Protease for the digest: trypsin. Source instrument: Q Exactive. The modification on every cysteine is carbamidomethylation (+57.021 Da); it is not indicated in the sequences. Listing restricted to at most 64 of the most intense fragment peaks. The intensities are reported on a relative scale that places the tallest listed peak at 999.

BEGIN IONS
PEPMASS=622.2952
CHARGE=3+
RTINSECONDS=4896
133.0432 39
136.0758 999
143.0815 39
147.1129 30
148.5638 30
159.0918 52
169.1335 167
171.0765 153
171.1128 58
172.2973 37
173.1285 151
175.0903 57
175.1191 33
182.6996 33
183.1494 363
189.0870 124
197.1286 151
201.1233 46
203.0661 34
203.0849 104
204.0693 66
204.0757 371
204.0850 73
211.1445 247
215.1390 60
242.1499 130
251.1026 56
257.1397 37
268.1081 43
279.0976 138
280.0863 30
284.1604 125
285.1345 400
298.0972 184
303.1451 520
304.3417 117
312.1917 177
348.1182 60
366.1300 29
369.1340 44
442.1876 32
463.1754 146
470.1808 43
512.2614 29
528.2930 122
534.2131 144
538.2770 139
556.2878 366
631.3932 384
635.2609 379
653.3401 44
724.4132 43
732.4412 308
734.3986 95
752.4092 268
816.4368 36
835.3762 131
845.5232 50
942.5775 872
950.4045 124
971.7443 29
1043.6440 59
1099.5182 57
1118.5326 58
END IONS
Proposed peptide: FHTGLPVYDSITACHF [very high, 99%]
Precursor mass error: +1.3 ppm
Bond coverage: 10 of 15
Fragment assignments: immonium C(cam) (133.0432), immonium Y (136.0758), internal-PV-28 (169.1335), internal-GL (171.1128), internal-SI-28 (173.1285), internal-LP-28 (183.1494), internal-PV (197.1286), internal-SI (201.1233), internal-DS (203.0661), internal-LP (211.1445), internal-IT (215.1390), internal-YD-28 (251.1026), a2 (257.1397), internal-YD (279.0976), b2 (285.1345), internal-CH (298.0972), y2 (303.1451), internal-YDS-18 (348.1182), internal-YDS (366.1300), internal-ACH (369.1340), y3 (463.1754), internal-TACH (470.1808), a5 (528.2930), y4 (534.2131), b5-18 (538.2770), b5 (556.2878), y5 (635.2609), b6 (653.3401), a7 (724.4132), b7-18 (734.3986), b7 (752.4092), y7 (835.3762), y8 (950.4045), b10-18 (1099.5182)